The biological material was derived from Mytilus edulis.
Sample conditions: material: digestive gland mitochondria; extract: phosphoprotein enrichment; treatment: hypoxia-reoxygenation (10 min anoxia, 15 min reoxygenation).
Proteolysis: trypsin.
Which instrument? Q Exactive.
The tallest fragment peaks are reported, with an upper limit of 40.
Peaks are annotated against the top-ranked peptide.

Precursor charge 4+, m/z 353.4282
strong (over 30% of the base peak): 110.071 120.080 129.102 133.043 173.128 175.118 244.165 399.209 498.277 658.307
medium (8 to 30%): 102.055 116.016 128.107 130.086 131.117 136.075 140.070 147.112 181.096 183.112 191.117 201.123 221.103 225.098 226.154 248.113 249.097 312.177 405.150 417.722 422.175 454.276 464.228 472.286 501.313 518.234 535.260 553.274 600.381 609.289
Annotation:
110.071: immonium H
133.043: immonium C(cam)
173.128: a2
175.118: y1
183.112: b2-H2O
201.123: b2
225.098: int. HS
312.177: y2
399.209: y3
464.228: y8-H2O 2+
498.277: y4
535.260: b5-H2O
553.274: b5
658.307: y5
Assignment: SLQHSSLC[+57.0215]VSHR - confident
Mods: carbamidomethylation on C8 | Theoretical neutral mass: 1409.6834 Da | Explained intensity: 57% | Bond coverage: 7 of 11 | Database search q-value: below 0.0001 | Residues whose order the peaks leave open: S1-L2, Q3-S5, S6-L7